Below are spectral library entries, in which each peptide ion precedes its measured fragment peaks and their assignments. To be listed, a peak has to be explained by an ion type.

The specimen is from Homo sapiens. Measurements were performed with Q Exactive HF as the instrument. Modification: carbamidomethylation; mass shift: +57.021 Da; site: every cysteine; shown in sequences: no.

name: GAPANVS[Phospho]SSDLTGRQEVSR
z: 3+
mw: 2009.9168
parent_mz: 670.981
moz: [102.056,141.102,169.097,175.119,283.140,490.269,523.292,628.295,667.836,702.350,751.335,751.879,753.354,808.902,813.422,844.425,892.948,893.444]
I: [197,371,328,368,365,632,291,178,496,680,165,617,201,1000,614,736,160,338]
assignment: ["imm. E","internal-AP-28","internal-AP","y_1","internal-PAN","y_4","y_9^2+","y_17^3+","y_12^2+","y_13-98^2+","y_13^2+","y_14-98^2+","b_9-98","y_15-98^2+","y_7-18","y_16-98^2+","y_17-98^2+","y_17-98^2+ 13C"]
Estimated probability: 90%
Other possibilities: GAPANVSS[Phospho]SDLTGRQEVSR (5%)

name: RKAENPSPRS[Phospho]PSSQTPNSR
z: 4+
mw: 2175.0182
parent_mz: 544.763
moz: [101.071,112.087,175.119,237.128,376.197,383.695,392.209,456.222,473.247,485.283,487.233,574.296,599.327,648.327,685.325,728.841,740.365,789.384,973.466]
I: [170,189,246,226,104,120,102,136,1000,124,112,195,345,232,140,123,145,105,137]
assignment: ["imm. Q","imm. R-17","y_1","y_4^2+","y_3","b_7-17^2+","b_7^2+","y_4-17","y_4","b_4","y_9^2+","y_5","b_5","y_12-98^2+","y_6-17","b_13-18^2+","y_14-98^2+","y_7","y_9"]
Estimated probability: 90%
Other possibilities: RKAENPS[Phospho]PRSPSSQTPNSR (5%)

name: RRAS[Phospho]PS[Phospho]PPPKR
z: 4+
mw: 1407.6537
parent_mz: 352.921
moz: [175.119,227.138,249.164,275.665,276.126,297.690,359.163,400.267,497.319]
I: [549,560,262,167,131,364,1000,980,600]
assignment: ["y_1","b_4-98^2+","y_4^2+","b_5-98^2+","b_4^2+","y_5^2+","b_6-98^2+","y_3","y_4"]
Estimated probability: 99%